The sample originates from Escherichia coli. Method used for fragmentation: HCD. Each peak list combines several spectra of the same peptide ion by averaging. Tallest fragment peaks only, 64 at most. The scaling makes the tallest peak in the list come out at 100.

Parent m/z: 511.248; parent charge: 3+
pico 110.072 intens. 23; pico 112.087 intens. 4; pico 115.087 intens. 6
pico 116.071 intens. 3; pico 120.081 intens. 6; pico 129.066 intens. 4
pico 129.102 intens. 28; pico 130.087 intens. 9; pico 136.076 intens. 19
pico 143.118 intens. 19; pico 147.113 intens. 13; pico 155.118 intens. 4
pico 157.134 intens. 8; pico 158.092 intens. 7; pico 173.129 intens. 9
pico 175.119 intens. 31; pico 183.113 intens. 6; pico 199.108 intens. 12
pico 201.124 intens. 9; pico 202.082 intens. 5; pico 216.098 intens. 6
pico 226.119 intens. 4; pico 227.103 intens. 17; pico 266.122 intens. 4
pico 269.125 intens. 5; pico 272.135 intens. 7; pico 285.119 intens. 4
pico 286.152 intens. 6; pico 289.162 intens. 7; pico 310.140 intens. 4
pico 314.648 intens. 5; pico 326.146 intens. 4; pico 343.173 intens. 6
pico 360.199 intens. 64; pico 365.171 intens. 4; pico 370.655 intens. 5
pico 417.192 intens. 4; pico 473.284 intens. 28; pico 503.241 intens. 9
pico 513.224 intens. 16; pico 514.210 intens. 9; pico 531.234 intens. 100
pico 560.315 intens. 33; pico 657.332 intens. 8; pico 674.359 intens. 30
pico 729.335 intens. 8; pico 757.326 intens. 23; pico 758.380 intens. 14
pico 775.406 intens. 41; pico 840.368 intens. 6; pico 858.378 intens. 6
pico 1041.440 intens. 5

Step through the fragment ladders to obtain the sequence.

The precursor ion (m/z 511.248, charge 3+) has a neutral mass of 1530.722 Da.

Reading from the C-terminal end, the y series starts at water plus a proton (19.018):
y1 175.119: +156.101 = R
y2 289.162: +114.043 = N
y3 360.199: +71.037 = A
y4 473.284: +113.085 = L/I
y5 560.315: +87.031 = S
y6 674.359: +114.044 = N
y7 775.406: +101.047 = T
From the final y ion to the full peptide (MH+): 756.32 = unidentified residues

Here is the b series, read from the N-terminus and starting from a proton (1.007):
b2 286.152: +285.145 = a gap consistent with E + R, or V + W
b3 417.192: +131.040 = M
b4 531.234: +114.042 = N
b6 757.326: +226.092 = a gap consistent with E + P
b7 858.378: +101.052 = T

So far the sequence reads (285.145 Da)MN(226.092 Da)TNSLANR, with masses in place of the unread parts. Mass does not tell L from I, so L stands for either.

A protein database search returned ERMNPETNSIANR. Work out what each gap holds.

285.145: ER, 285.144 by calculation
226.092: PE, 226.095 by calculation
Its calculated mass is 1530.721 Da, and the precursor gives 1530.722.

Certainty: 0.99
Fragment assignments:
mz,ion
112.087,immonium R-NH3
158.092,y1-NH3
173.129,int(SI-CO)
175.119,y1
183.113,int(SI-H2O)
199.108,int(PE-CO)
201.124,int(SI)
202.082,int(NS)
216.098,int(TN)
227.103,int(PE)
266.122,b4²⁺
269.125,b2-NH3
272.135,y2-NH3
286.152,b2
289.162,y2
314.648,b5²⁺
343.173,y3-NH3
360.199,y3
370.655,b6-NH3²⁺
417.192,b3
473.284,y4
503.241,a4
513.224,b4-H2O
514.210,b4-NH3
531.234,b4
560.315,y5
657.332,y6-NH3
674.359,y6
729.335,a6
757.326,b6
758.380,y7-NH3
775.406,y7
840.368,b7-H2O
858.378,b7
1041.440,b9-H2O